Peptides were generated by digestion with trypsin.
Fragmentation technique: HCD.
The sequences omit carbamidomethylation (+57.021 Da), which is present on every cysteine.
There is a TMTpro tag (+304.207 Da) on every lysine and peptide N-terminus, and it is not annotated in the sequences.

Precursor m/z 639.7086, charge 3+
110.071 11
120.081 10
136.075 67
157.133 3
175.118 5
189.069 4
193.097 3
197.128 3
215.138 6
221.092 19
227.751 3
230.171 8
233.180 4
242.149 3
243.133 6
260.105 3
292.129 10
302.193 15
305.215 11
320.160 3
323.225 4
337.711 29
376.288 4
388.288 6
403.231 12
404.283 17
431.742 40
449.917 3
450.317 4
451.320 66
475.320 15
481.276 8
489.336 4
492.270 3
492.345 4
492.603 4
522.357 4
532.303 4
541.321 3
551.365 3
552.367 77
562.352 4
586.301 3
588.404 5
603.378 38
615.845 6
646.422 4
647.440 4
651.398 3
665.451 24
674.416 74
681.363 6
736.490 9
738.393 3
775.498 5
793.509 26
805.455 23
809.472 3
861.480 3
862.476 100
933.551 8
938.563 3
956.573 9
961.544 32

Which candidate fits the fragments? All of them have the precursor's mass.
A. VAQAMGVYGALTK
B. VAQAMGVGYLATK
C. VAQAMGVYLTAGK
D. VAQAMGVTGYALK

A. How many b and y ions does each candidate match? 13 for A, 11 for B, 10 for C and 9 for D.

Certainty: 0.99
Ions assigned: 136.075 imm. Y | 189.069 internal MG | 193.097 internal YG-CO | 197.128 internal LT-H2O | 215.138 internal LT | 221.092 internal YG | 242.149 internal GAL | 260.105 internal AMG | 292.129 internal YGA | 305.215 tag ion | 320.160 internal GVY | 376.288 a1+ | 404.283 b1+ | 451.320 y1+ | 475.320 b2+ | 552.367 y2+ | 603.378 b3+ | 646.422 a4+ | 647.440 y3-H2O+ | 665.451 y3+ | 674.416 b4+ | 736.490 y4+ | 775.498 y5-H2O+ | 793.509 y5+ | 805.455 b5+ | 862.476 b6+ | 933.551 a7+ | 938.563 y6-H2O+ | 956.573 y6+ | 961.544 b7+